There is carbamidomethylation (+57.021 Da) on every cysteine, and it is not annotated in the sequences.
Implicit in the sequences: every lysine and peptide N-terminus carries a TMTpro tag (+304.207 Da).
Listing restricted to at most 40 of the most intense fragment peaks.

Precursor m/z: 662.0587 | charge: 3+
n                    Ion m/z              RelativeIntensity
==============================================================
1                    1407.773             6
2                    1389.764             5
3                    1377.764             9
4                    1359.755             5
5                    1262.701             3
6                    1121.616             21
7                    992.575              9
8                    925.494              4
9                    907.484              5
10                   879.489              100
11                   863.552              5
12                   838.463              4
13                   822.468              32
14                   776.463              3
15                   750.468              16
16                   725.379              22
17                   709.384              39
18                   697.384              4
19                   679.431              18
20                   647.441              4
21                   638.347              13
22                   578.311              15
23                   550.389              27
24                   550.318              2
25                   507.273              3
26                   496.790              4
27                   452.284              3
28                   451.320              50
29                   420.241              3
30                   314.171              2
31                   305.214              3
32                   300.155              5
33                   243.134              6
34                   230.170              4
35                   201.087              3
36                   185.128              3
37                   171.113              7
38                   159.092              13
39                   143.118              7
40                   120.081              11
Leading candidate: FADALGLELAEVK 0.99
PTMs: only the fixed ones | Chemical formula: C79[13C]14H152N16[15N]4O26 | Calculated mass: 1983.1538 Da | Matched intensity: 76% | From protein: Protein phosphatase 1 regulatory subunit 3D (PPP1R3D, A0A9F2WJV7) | Organism: Python bivittatus | Measured neutral mass: 1983.154 Da | Order not fixed by the main ion series: A2-D3
Marked peaks:
120.08	imm(F)
143.12	int. LG-CO
171.11	int. LG
185.13	int. AL
201.09	int. AE
243.13	int. LE
300.16	int. DAL
305.21	intact tag
314.17	int. ELA
451.32	y1
452.28	b1
550.39	y2
638.35	b3
679.43	y3
709.38	b4
750.47	y4
822.47	b5
863.55	y5
879.49	b6
992.58	b7
1121.62	b8

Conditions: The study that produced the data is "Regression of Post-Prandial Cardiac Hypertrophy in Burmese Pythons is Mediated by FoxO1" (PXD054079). Source organism: Python bivittatus. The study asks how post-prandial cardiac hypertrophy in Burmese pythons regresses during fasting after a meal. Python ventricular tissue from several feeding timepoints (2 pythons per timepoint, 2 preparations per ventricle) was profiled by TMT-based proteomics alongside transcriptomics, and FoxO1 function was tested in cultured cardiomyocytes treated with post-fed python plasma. Sample details: material: heart ventricle tissue; mixed: pooled feeding timepoints (TMT multiplex). Proteins were subjected to digestion with trypsin. Analysis was carried out on Q Exactive HF-X. Processing: isotope clusters collapsed and converted to charge 1; other peaks left as measured.